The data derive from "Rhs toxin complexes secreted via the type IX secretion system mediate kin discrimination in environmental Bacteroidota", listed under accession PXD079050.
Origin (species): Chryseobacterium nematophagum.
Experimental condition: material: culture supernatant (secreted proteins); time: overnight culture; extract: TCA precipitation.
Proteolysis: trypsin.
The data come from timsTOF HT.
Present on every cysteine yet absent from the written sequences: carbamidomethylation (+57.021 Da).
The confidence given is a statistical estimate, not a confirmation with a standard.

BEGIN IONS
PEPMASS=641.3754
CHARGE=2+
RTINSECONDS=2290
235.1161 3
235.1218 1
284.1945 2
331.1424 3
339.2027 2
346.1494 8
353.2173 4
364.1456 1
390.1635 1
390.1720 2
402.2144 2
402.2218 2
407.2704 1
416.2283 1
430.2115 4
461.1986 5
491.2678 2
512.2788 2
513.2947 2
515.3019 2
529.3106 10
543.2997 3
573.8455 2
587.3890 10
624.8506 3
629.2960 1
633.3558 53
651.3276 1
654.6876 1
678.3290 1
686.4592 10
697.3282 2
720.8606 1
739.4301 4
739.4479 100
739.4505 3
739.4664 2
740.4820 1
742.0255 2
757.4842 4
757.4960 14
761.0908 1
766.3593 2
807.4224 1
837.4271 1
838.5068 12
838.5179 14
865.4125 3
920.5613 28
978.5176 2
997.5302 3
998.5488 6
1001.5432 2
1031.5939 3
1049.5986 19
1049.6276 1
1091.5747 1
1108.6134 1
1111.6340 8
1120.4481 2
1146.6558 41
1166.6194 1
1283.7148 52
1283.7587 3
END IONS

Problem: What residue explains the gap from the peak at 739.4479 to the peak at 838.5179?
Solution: The gap amounts to 99.0700; the matching residue is valine (V) at residue mass 99.0684.

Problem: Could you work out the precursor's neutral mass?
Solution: The neutral mass is 1280.736 Da, from (m/z − 1.00728) × 2.

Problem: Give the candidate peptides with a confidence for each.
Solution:
#1 GLICVPLPEKR, probability 0.99

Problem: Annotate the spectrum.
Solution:
y6+ 739.4479
y7+ 838.5179
y4+ 529.3106
y9+ 1111.6340
y8+ 998.5488
b5+ 543.2997
y8-NH3++ 491.2678
a5+ 515.3019
b3+ 284.1945
Looks chimeric with: HPEYAVSVLLR, 2+, precursor 642.36. Ions: b2+ 235.1218, y5+ 587.3890, y6+ 686.4592, b6+ 697.3282, y7+ 757.4960, y8+ 920.5613, y9+ 1049.5986, y10+ 1146.6558